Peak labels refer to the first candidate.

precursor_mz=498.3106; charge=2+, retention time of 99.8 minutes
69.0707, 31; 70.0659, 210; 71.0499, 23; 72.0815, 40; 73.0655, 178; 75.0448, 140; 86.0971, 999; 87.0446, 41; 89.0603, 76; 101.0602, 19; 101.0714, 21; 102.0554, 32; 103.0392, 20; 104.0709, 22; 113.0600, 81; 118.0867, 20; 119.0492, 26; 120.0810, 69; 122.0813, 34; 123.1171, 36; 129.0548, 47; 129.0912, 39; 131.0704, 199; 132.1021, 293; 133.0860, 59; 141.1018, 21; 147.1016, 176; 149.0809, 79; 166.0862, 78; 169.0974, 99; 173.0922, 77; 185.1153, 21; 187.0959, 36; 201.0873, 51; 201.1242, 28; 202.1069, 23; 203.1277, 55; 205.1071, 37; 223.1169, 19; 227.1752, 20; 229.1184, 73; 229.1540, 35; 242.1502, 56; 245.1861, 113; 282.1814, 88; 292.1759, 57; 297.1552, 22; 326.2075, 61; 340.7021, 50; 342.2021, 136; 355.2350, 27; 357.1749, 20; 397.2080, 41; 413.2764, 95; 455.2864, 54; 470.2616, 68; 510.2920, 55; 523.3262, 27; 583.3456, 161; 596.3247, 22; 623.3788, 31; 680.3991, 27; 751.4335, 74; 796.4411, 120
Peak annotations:
132.1021,y1 +I
245.1861,y2 +I
413.2764,y4 +PA
229.1184,b2 +ID
342.2021,b3 +I
455.2864,b4 +L
583.3456,b5 +Q
680.3991,b6 +P
751.4335,b7 +A
227.1752,y2-H2O
201.1242,a2
141.1018,int(PA-CO)
169.0974,int(PA)
242.1502,int(LQ)
282.1814,int(PAI)
297.1552,int(QPA)
355.2350,int(ILQ)
470.2616,int(DILQ)
70.0659,immonium P
86.0971,immonium L/I
101.0714,immonium Q
Sequences that fit: {"IDILQPAII": "99%"}
Mods: none; Elemental formula: C47H82N10O13; Monoisotopic mass: 994.6063 Da; Precursor mass error: +0.4 ppm; Protein match: Fanconi anemia group D2 protein (FANCD2, Q9BXW9); Protein positions: 142-150; Residues whose order the peaks leave open: I1-D2

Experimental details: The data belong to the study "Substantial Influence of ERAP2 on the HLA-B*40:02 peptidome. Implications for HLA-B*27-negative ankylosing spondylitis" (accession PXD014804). In terms of species, the sample is from Homo sapiens. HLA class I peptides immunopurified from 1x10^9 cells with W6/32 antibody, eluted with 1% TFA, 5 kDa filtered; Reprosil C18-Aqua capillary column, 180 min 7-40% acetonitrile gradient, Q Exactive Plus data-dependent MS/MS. Conditions of this sample: strain: HMy2.C1R transfected with HLA-B*40:02; material: B lymphoblastoid cells; extract: HLA class I-bound peptides (W6/32 immunoaffinity, acid elution). No protease digestion was performed before the peptides were measured. Tandem mass spectra were obtained by HCD.